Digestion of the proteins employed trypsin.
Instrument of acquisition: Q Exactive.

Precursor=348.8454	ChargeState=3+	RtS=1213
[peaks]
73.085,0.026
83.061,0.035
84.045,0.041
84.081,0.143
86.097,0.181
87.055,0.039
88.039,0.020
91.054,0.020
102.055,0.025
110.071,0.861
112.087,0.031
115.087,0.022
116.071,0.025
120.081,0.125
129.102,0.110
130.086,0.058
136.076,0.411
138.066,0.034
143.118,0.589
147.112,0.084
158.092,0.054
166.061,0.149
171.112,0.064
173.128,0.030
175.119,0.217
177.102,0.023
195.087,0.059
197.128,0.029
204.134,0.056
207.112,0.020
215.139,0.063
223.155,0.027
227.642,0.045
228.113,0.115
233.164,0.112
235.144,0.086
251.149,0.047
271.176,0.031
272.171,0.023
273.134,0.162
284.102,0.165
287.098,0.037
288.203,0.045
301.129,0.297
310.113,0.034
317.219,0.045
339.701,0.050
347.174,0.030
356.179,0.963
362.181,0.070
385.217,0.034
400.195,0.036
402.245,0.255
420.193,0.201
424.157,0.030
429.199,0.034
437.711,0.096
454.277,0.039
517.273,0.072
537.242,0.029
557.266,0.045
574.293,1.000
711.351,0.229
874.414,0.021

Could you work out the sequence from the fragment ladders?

The precursor, m/z 348.8454 with charge state 3+, has neutral mass 1043.514 Da.

Reading the y ions from the C-terminus, with water plus a proton (19.018) as the start:
y1 175.119: +156.101 = R
y2 288.203: +113.084 = L/I
y3 402.245: +114.042 = N
y4 517.273: +115.028 = D
y5 574.293: +57.020 = G
y6 711.351: +137.058 = H
y7 874.414: +163.063 = Y
Mass difference, last y ion to MH+: 170.11 = a gap, perhaps A + V, or G + L/I

From these steps alone: <gap 170.11>YHGDNLR. L is written for L/I.

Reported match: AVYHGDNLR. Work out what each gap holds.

The gap of 170.11 is AV, calculated 170.106.
Whole peptide: calculated 1043.515 Da, measured 1043.514.

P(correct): 0.99
Assignments:
* 574.293 = y5
* 356.179 = y6^2
* 110.071 = H immonium
* 143.118 = a2
* 136.076 = Y immonium
* 301.129 = internal YH
* 402.245 = y3
* 711.351 = y6
* 175.119 = y1
* 86.097 = L/I immonium
* 273.134 = internal YH-28
* 437.711 = y7^2
* 517.273 = y4
* 171.112 = b2
* 195.087 = internal HG
* 158.092 = y1-17
* 557.266 = y5-17
* 288.203 = y2
* 87.055 = N immonium
* 287.098 = internal GDN
* 400.195 = internal VYH
* 310.113 = internal HGD
* 385.217 = y3-17
* 429.199 = y7-17^2
* 271.176 = y2-17
* 112.087 = R-17 immonium
* 347.174 = y6-18^2
* 424.157 = internal HGDN
* 874.414 = y7
* 88.039 = D immonium